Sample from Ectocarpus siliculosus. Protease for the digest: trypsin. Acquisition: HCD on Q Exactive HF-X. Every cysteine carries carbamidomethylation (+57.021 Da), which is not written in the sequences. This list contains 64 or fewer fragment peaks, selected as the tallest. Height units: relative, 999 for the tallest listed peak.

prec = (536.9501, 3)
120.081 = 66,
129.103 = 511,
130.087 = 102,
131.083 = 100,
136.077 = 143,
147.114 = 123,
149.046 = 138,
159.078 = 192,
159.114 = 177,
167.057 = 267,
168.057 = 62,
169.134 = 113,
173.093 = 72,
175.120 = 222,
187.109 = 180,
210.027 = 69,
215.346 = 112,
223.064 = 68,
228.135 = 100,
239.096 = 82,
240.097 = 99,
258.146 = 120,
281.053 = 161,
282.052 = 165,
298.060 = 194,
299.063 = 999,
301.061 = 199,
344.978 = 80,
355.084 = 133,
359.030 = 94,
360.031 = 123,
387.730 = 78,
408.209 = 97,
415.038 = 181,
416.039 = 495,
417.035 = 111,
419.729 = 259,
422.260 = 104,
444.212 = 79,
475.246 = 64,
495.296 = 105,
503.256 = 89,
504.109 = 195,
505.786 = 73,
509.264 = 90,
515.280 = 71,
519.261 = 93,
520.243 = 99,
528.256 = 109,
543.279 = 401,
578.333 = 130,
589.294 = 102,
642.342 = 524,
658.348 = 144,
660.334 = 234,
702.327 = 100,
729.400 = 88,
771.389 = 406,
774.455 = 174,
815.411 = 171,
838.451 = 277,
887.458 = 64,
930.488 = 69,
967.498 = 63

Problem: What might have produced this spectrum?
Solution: KGEEVVEPVM[Oxidation]GYKK
ID confidence: 0.99

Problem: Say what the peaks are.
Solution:
m/z 147.11: y1
m/z 495.30: y4
m/z 838.45: y7
m/z 419.73: y7 2+
m/z 475.25: y12 3+
m/z 444.21: b4
m/z 543.28: b5
m/z 642.34: b6
m/z 771.39: b7
m/z 967.50: b9
m/z 129.10: y1-H2O
m/z 130.09: y1-NH3
m/z 578.33: y5-CH4SO
m/z 774.46: y7-CH4SO
m/z 387.73: y7-CH4SO 2+
m/z 515.28: a5
m/z 136.08: Imm-Y